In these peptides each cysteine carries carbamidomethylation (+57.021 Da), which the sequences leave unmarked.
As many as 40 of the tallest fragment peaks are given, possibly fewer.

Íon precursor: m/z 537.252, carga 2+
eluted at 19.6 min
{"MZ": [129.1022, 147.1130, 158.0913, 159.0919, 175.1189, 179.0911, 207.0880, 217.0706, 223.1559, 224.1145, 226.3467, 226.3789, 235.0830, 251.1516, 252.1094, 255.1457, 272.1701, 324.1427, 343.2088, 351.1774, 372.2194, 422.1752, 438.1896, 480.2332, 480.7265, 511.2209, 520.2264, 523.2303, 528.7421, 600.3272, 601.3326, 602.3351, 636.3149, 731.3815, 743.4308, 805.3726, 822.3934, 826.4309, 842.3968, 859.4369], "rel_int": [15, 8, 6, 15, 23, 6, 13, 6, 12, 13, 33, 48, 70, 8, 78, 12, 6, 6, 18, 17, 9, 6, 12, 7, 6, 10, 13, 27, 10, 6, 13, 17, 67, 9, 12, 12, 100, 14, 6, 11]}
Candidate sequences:
* NHWLTCSR: very high, 99%
Calculated monoisotopic mass: 1072.4872 Da; Bonds covered: 5 of 7; From protein: Unconventional myosin-VI (MYO6, Q9UM54); Position in protein: 785-792; Protein's organism: Homo sapiens
What each peak is:
158.0913  y1-NH3
159.0919  W immonium
175.1189  y1
224.1145  a2
235.0830  b2-NH3
252.1094  b2
438.1896  b3
480.2332  y7(2+)
523.2303  y4
528.7421  p-NH3(2+)
636.3149  y5
805.3726  y6-NH3
822.3934  y6

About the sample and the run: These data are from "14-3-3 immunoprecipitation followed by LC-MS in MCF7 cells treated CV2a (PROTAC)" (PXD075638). Source species: Homo sapiens. Digest: trypsin. The measurements used Orbitrap Exploris 480 as the mass spectrometer and HCD for fragmentation.